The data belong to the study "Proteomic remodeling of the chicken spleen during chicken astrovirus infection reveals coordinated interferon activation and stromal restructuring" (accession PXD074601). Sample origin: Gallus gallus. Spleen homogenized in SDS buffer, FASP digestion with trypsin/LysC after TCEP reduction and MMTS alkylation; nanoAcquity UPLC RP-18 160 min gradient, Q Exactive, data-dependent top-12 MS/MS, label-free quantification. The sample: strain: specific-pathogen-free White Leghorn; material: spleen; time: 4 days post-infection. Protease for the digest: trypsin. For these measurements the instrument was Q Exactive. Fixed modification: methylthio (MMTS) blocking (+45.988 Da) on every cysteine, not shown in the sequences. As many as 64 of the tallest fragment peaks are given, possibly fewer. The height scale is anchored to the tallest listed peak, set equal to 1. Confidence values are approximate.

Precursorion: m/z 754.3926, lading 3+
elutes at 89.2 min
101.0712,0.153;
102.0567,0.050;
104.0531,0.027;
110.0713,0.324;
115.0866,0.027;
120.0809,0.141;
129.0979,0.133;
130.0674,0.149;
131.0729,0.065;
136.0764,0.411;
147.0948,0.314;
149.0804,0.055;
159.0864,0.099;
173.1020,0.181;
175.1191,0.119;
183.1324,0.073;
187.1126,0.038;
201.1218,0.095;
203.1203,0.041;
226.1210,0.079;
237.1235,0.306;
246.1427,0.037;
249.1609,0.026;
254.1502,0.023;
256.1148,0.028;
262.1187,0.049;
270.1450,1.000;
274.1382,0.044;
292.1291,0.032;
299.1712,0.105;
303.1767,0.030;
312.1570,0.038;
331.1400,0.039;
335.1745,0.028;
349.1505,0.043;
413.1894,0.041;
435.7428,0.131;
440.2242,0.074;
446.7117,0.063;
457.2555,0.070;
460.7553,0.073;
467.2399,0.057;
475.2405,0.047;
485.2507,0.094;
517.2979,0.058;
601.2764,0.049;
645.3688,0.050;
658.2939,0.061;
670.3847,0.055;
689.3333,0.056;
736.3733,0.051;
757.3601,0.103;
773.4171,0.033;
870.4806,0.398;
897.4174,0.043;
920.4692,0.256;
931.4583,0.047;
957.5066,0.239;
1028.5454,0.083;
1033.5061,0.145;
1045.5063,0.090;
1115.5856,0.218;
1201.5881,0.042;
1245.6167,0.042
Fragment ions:
175.1191,y1 +R
303.1767,y2 +Q
645.3688,y5 +QTL
773.4171,y6 +Q
870.4806,y7 +P
435.7428,y7++
957.5066,y8 +S
1028.5454,y9 +A
1115.5856,y10 +S
292.1291,b2 +YQ
658.2939,b6
757.3601,b7 +V
1033.5061,b9 +YL
736.3733,b14-NH3++
101.0712,imm. Q
110.0713,imm. H
136.0764,imm. Y
Candidates:
* YQHTGAVYLLSASPQQTLQR (high)
Molecular formula: C100H157N29O31
Calculated monoisotopic mass: 2260.1600 Da
Mass error: -1.8 ppm
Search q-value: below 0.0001
Neutral mass: 2260.156 Da
Order taken from the database: Y1-Q2, H3-A6, Y8-L9, Q16-L18